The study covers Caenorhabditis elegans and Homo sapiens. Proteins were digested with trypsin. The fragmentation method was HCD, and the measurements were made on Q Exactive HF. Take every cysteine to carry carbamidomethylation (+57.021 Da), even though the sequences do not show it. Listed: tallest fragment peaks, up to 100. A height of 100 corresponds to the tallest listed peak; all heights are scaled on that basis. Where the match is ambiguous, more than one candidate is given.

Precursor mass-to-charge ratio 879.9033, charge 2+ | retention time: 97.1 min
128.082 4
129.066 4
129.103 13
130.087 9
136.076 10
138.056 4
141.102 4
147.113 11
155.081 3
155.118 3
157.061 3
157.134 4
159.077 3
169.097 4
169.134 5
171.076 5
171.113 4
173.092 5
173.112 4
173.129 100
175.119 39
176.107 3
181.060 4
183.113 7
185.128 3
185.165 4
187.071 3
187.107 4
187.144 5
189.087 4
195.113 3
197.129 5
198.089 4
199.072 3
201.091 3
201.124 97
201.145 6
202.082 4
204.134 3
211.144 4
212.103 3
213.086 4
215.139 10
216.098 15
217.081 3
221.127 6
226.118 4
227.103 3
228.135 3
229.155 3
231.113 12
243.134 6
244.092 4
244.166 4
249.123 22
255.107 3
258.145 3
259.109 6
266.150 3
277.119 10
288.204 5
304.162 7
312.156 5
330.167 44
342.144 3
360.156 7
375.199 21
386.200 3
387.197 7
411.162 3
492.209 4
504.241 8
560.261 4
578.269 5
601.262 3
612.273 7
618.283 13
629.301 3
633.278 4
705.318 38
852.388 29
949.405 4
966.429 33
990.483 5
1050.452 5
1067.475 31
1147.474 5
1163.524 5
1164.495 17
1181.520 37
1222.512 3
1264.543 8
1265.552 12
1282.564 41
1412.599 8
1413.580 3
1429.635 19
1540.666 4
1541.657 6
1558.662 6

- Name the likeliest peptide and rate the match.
  SLEFTNTNFSNEAER
Probability: 0.99

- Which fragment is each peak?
  173.129 (a2), 201.124 (b2), 330.167 (b3), 1282.564 (y11), 175.119 (y1), 705.318 (y6), 1181.520 (y10), 966.429 (y8), 1067.475 (y9), 852.388 (y7), 249.123 (internal-FT), 375.199 (y3), 1429.635 (y12), 1164.495 (y10-NH3), 216.098 (internal-TN), 618.283 (y5), 231.113 (internal-FT-H2O), 1265.552 (y11-NH3), 277.119 (internal-EF), 215.139 (internal-LE-CO), 504.241 (y4), 1412.599 (y12-NH3), 183.113 (b2-H2O), 304.162 (y2), 243.134 (internal-LE), 259.109 (internal-EF-H2O), 221.127 (internal-FT-CO), 1541.657 (y13-NH3), 312.156 (b3-H2O), 1050.452 (y9-NH3), 1540.666 (y13-H2O), 198.089 (internal-TN-H2O), 633.278 (y11-NH3^2), 202.082 (internal-SN), 949.405 (y8-NH3), 492.209 (internal-EFTN), 244.092 (internal-NE), 601.262 (y5-NH3)

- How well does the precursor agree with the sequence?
  Theory gives m/z 879.9001; the error is then +3.6 ppm.

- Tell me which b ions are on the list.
  b2 and b3.